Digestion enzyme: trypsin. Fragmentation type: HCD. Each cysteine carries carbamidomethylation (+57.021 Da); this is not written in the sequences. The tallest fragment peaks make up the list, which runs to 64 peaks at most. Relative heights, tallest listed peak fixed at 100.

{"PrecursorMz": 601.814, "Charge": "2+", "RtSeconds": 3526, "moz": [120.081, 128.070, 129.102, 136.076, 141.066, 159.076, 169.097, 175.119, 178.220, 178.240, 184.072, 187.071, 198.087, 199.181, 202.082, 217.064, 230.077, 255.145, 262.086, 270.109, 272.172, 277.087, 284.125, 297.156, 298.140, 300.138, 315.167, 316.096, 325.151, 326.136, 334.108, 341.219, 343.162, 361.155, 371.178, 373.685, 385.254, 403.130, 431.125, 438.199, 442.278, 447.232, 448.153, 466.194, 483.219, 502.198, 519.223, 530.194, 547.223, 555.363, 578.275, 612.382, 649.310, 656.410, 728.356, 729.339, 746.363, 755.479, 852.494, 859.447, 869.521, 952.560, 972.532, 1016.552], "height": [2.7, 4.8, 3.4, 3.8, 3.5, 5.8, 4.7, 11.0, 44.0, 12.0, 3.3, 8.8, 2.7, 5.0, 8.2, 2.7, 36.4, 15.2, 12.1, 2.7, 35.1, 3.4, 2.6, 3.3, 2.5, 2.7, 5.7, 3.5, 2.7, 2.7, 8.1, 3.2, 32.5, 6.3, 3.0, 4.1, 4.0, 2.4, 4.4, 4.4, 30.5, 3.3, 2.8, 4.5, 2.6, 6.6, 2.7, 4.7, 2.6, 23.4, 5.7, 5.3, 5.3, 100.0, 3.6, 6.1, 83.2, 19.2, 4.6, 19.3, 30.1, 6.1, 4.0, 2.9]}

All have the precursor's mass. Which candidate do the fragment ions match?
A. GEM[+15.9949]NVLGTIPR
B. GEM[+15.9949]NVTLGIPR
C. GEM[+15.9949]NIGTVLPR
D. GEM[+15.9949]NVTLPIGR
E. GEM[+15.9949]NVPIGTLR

B (GEM[+15.9949]NVTLGIPR).

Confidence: 99%
Annotation:
| m/z | ion |
|---|---|
| 159.076 | a2 |
| 175.119 | y1 |
| 187.071 | b2 |
| 255.145 | y2-NH3 |
| 262.086 | M[+15.9949]N internal |
| 270.109 | b3-CH4SO |
| 272.172 | y2 |
| 277.087 | EM[+15.9949] internal |
| 297.156 | NVT-H2O internal |
| 315.167 | NVT internal |
| 316.096 | b3-H2O |
| 334.108 | b3 |
| 361.155 | M[+15.9949]NV internal |
| 385.254 | y3 |
| 431.125 | b4-NH3 |
| 442.278 | y4 |
| 448.153 | b4 |
| 483.219 | b5-CH4SO |
| 519.223 | a5 |
| 530.194 | b5-NH3 |
| 547.223 | b5 |
| 555.363 | y5 |
| 656.410 | y6 |
| 755.479 | y7 |
| 852.494 | y8-NH3 |
| 869.521 | y8 |
| 952.560 | y9-CH4SO |
| 1016.552 | y9 |
Probable second peptide in the scan: NDILPAMASNR [z=2] - b2 230.077, b3 343.162, y4 447.232, y5 578.275, y6 649.310, y7 746.363, y8 859.447, y9 972.532